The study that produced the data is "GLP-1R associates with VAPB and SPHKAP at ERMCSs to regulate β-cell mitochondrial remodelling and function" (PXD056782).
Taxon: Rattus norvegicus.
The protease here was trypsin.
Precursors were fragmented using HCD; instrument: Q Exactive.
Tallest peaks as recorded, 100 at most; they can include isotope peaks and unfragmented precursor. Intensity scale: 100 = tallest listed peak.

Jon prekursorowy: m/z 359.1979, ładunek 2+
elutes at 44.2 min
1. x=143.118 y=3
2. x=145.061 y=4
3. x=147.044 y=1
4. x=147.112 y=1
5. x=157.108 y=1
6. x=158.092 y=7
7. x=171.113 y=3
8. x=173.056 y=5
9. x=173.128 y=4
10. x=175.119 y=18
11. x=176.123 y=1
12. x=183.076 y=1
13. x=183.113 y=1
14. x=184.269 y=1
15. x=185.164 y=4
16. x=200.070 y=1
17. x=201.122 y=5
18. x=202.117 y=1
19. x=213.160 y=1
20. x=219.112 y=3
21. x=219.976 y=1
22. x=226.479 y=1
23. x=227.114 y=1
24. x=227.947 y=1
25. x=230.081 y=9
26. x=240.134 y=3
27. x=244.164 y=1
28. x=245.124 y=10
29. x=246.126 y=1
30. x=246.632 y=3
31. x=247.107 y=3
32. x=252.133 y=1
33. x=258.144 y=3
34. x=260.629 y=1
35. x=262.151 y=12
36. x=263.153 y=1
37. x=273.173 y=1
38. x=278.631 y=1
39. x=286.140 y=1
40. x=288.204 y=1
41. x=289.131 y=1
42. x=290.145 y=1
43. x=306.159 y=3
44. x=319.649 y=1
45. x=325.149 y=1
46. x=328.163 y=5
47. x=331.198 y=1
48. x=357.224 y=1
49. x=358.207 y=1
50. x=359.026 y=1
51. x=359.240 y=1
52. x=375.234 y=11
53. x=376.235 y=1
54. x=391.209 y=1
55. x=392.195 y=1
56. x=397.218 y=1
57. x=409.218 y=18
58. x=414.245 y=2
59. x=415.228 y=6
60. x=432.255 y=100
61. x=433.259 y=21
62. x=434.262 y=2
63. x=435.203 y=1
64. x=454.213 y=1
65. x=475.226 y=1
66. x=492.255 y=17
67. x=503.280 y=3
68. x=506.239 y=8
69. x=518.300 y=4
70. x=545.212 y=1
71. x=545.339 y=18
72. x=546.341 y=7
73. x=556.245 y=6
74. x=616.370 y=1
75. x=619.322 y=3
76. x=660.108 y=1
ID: GDIGLSR (confidence 0.98)
Modifications: none
Theoretical neutral mass: 716.3817 Da
Precursor mass error: -0.6 ppm
Intensity explained: 68%
Bond coverage: 5 of 6
Observed mass: 716.381 Da
What each peak is: y1 175.119 | y2 262.151 | y3 375.234 | y4 432.255 | y5 545.339 | y5++ 273.173 | b2 173.056 | b3 286.140 | y1-H2O 157.108 | y1-NH3 158.092 | y2-NH3 245.124 | y3-H2O 357.224 | y4-H2O 414.245 | y4-NH3 415.228 | b4-H2O 325.149 | a2 145.061 | a3 258.144 | int IG-CO 143.118 | int IG 171.113 | int LS-CO 173.128 | int LS-H2O 183.113 | int LS 201.122 | y1 isotope 176.123 | y2-NH3 isotope 246.126 | y2 isotope 263.153 | y3 isotope 376.235 | y4 isotope 433.259 | y4 2nd isotope 434.262 | y5 isotope 546.341